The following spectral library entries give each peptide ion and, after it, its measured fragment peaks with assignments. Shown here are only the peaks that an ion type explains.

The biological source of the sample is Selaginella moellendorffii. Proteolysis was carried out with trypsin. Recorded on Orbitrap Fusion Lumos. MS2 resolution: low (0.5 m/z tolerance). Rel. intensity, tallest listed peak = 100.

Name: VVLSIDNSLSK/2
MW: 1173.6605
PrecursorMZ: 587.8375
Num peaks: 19
199.2 8 b2
312.3 9 b3
399.3 6 b4
484.5 13 a5
489.1 45 y9++
494.4 22 b5-H2O
512.3 12 b5
530.5 6 y5-H2O
548.5 8 y5
578.7 59 precursor-H2O++
627.4 7 b6
663.4 45 y6
664.4 10 y6 isotope
776.6 24 y7
777.7 8 y7 isotope
863.7 47 y8
864.7 22 y8 isotope
976.8 100 y9
977.7 42 y9 isotope
Confidence: 0.99